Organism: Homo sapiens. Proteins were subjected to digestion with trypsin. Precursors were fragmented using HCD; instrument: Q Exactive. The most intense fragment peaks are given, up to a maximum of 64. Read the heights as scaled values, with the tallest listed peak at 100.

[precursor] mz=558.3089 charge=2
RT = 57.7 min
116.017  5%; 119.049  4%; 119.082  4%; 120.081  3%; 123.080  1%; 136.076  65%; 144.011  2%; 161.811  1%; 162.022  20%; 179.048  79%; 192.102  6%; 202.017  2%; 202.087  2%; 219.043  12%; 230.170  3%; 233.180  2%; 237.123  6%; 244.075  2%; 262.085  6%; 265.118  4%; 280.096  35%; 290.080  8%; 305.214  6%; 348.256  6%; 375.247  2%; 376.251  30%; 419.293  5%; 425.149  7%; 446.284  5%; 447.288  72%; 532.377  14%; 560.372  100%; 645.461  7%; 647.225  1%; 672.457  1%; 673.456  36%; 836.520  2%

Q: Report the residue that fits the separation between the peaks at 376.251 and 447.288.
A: Gap of 71.037 observed, consistent with residue mass 71.037 for alanine (A).

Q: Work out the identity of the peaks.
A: 179.048 -> y1; 280.096 -> y2; 376.251 -> b1; 447.288 -> b2; 560.372 -> b3; 673.456 -> b4; 836.520 -> b5; 262.085 -> y2-18; 425.149 -> y3-18; 348.256 -> a1; 419.293 -> a2; 532.377 -> a3; 645.461 -> a4; 237.123 -> int(YT-28); 265.118 -> int(YT); 136.076 -> immonium Y; 305.214 -> intact tag

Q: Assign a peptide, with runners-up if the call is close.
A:
- (tmtpro)-AALIYTC(cam) (secure)

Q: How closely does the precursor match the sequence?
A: Against the calculated m/z of 558.3081, the error is +1.4 ppm.

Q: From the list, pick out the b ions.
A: b1, b2, b3, b4 and b5.